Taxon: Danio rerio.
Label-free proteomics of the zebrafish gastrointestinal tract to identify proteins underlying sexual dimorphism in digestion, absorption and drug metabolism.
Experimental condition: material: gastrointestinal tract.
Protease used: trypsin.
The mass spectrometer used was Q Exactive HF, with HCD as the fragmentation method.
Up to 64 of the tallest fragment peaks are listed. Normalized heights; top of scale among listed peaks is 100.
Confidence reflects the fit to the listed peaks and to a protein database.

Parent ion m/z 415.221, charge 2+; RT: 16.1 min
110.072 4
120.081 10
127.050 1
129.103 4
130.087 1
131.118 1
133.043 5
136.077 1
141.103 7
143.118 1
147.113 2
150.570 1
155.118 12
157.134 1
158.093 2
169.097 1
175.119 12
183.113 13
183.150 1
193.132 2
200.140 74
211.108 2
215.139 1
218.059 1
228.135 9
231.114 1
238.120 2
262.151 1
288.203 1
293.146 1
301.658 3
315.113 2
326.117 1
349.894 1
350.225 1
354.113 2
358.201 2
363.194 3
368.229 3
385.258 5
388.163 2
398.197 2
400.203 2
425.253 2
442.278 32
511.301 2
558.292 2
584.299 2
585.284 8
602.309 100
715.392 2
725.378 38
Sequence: NIC[+57.0215]GPLR [99%]
Molecular formula: C34H60N12O10S
Calculated mass: 828.4276 Da
Matched intensity: 68%
Bonds covered: 6 of 6
Protein match: Phospholipid scramblase (plscr3a, A2BEN3)
Position in protein: 68-74
Species: Danio rerio
Observed mass: 828.427 Da
Order not fixed by the main ion series: none
Marked peaks: {"133.043": "C(cam) immonium", "158.093": "y1-NH3", "175.119": "y1", "200.140": "a2", "211.108": "b2-NH3", "218.059": "internal C[+57.0215]G", "228.135": "b2", "288.203": "y2", "293.146": "y5-NH3(2+)", "301.658": "y5(2+)", "315.113": "internal C[+57.0215]GP", "358.201": "y6(2+)", "368.229": "y3-NH3", "385.258": "y3", "388.163": "b3", "425.253": "y4-NH3", "442.278": "y4", "585.284": "y5-NH3", "602.309": "y5", "715.392": "y6"}